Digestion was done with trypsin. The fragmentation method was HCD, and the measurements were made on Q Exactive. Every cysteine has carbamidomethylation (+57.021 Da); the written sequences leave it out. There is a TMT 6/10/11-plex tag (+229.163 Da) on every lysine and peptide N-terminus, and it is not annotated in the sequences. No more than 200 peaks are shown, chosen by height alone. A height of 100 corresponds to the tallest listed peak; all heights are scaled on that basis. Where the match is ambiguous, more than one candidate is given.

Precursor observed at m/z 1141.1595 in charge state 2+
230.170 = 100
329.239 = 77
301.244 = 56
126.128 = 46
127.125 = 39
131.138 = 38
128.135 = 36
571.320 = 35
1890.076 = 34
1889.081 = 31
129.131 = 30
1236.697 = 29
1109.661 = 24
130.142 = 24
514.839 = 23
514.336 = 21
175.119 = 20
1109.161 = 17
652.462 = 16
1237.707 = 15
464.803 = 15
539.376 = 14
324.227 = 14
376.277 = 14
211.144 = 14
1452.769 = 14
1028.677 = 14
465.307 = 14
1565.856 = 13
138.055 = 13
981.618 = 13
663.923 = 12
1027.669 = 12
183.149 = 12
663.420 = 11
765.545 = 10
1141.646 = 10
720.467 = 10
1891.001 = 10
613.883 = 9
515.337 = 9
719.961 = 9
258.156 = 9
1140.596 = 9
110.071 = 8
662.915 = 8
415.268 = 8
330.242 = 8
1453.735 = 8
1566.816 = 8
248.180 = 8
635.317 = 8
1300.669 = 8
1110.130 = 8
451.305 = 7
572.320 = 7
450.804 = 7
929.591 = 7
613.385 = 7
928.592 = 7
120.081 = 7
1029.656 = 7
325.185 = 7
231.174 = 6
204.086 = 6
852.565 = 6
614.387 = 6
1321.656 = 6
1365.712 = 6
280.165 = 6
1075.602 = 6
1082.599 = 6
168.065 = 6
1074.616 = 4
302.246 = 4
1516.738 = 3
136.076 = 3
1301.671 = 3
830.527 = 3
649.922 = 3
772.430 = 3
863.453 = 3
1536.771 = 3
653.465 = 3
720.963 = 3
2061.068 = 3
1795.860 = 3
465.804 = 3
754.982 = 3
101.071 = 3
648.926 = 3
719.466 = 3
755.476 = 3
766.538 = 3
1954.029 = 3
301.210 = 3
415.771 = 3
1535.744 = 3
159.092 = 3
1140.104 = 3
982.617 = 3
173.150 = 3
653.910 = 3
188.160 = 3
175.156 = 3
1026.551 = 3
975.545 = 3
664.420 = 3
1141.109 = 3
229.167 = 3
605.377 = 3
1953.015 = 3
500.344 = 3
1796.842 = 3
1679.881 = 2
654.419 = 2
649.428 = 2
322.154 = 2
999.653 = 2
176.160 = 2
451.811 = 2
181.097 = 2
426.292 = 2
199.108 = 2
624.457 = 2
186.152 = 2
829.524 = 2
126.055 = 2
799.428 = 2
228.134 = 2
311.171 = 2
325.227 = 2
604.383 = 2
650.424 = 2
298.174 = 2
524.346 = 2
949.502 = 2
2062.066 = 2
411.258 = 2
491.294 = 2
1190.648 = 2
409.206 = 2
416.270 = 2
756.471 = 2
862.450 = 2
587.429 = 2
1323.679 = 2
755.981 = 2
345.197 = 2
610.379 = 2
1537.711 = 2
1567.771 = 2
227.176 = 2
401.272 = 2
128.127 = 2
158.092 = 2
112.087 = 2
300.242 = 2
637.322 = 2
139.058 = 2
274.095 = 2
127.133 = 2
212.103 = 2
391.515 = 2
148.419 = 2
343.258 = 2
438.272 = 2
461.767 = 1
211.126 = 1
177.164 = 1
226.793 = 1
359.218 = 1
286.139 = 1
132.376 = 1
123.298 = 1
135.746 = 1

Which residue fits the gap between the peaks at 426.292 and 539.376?
gap=113.084; residue=leucine or isoleucine (L/I); residue mass=113.084

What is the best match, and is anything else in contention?
1. VPLLLSEPINIIDALEM(ox)R	almost certain

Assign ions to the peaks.
175.12 y1, 322.15 y2, 635.32 y5, 329.24 b1, 426.29 b2, 539.38 b3, 652.46 b4, 765.55 b5, 981.62 b7, 158.09 y1-NH3, 258.16 y2-CH4SO, 571.32 y5-CH4SO, 799.43 y7-CH4SO, 1026.55 y9-CH4SO, 1236.70 y11-CH4SO, 1452.77 y13-CH4SO, 1565.86 y14-CH4SO, 863.45 y15-NH3++, 1889.08 y17-CH4SO, 301.24 a1, 1109.16 parent-CH4SO++, 324.23 internal-PLL, 325.19 internal-PIN, 438.27 internal-PINI, 524.35 internal-PLLLS, 112.09 R-NH3 immonium, 230.17 intact tag, 126.13 reporter ion, 127.13 reporter ion, 127.13 reporter ion, 128.13 reporter ion, 128.14 reporter ion, 129.13 reporter ion, 130.14 reporter ion, 131.14 reporter ion, 231.17 intact tag isotope, 302.25 a1 isotope, 325.23 internal-PLL isotope, 330.24 b1 isotope, 572.32 y5-CH4SO isotope, 653.47 b4 isotope, 982.62 b7 isotope, 1109.66 parent-CH4SO++ isotope, 1237.71 y11-CH4SO isotope, 1890.08 y17-CH4SO isotope

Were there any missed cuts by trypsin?
It has none.

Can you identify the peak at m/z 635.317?
Assignment for m/z 635.317: y5, i.e. the last 5 residues (ALEMR), charge 1+.

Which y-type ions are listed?
y1, y2 and y5.